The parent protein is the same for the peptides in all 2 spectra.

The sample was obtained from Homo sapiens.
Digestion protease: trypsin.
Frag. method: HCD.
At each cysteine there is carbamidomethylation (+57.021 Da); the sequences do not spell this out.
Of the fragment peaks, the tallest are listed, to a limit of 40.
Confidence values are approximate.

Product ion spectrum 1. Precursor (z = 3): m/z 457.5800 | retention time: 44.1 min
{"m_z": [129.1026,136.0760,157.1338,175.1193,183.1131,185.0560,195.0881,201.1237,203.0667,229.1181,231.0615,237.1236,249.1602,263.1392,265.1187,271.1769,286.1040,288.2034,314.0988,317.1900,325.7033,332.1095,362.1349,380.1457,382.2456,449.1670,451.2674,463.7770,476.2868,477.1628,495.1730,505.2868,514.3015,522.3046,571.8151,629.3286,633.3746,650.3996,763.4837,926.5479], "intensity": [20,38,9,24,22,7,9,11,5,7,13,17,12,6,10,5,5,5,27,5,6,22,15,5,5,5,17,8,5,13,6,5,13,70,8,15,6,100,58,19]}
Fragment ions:
ion	m/z
imm Y	136.08
y(1)	175.12
a(2)	201.12
DD-CO internal	203.07
b(2)	229.12
DD internal	231.06
TY-CO internal	237.12
TY internal	265.12
y(2)-NH3	271.18
y(2)	288.20
DDT-H2O internal	314.10
y(5)-NH3 2+	317.19
y(5) 2+	325.70
DDT internal	332.11
DTY-H2O internal	362.13
DTY internal	380.15
y(6) 2+	382.25
y(3)	451.27
y(7) 2+	463.78
YIKA internal	476.29
DDTY internal	495.17
y(8) 2+	514.30
y(4)	522.30
y(9) 2+	571.82
y(10) 2+	629.33
y(5)-NH3	633.37
y(5)	650.40
y(6)	763.48
y(7)	926.55
Sequence: LDDTYIKAYLR
Estimated probability: 0.99

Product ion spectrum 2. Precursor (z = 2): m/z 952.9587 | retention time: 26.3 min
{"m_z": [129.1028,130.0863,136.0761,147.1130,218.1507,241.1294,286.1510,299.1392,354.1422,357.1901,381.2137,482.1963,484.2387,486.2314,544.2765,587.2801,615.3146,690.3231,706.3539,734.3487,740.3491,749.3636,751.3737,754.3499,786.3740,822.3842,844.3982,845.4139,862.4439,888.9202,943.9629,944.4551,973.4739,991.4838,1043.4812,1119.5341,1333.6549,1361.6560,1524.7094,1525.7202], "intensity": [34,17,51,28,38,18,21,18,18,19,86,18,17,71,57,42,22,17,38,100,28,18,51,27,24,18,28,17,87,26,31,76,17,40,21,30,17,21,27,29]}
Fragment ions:
ion	m/z
y(1)-H2O	129.10
y(1)-NH3	130.09
imm Y	136.08
y(1)	147.11
y(2)	218.15
b(2)	286.15
b(3)	357.19
y(3)	381.21
b(4)	486.23
y(4)	544.28
b(5)	587.28
y(5)	615.31
a(6)	706.35
b(6)	734.35
b(13)-NH3 2+	754.35
y(7)	786.37
b(14) 2+	844.40
b(7)-NH3	845.41
b(7)	862.44
prec-H2O 2+	943.96
prec-NH3 2+	944.46
b(8)-H2O	973.47
b(8)	991.48
y(9)	1043.48
b(9)	1119.53
a(12)	1333.65
b(12)	1361.66
b(13)	1524.71
b(13) isotope	1525.72
Sequence: REAETFKEQGNAYYAK
Estimated probability: 0.99

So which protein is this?
DnaJ homolog subfamily C member 7 (DNAJC7, Q99615).

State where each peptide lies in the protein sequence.
REAETFKEQGNAYYAK (26-41), LDDTYIKAYLR (323-333).

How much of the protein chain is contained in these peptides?
Together they cover 27 out of 494 residues (5%).